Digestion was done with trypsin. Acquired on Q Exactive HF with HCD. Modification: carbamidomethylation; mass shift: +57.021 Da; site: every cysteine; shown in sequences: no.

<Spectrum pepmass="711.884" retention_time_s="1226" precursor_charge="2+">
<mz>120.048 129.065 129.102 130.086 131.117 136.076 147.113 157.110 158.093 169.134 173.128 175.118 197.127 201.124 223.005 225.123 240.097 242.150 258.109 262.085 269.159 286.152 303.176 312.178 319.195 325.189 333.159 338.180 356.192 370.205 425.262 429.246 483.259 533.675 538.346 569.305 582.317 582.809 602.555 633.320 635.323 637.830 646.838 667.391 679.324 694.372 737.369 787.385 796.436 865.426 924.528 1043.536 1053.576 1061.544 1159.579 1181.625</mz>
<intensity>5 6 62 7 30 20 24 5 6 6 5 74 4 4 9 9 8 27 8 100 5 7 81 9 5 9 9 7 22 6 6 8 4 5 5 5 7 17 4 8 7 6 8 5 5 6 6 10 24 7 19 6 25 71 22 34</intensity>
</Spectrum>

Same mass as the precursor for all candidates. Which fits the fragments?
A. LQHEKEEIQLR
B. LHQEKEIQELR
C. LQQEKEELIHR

C, sequence LQQEKEELIHR. For the b and y ions, the match counts are 3 for A, 1 for B and 11 for C.

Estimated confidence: near certain
Ions assigned: y1 175.118, y2 312.178, y3 425.262, y4 538.346, y5 667.391, y6 796.436, y7 924.528, y8 1053.576, y9 1181.625, b2 242.150, b3 370.205, y1-H2O 157.110, y1-NH3 158.093, y5-H2O++ 325.189, y9-H2O++ 582.317, y9-NH3++ 582.809, y10-NH3++ 646.838, b2-NH3 225.123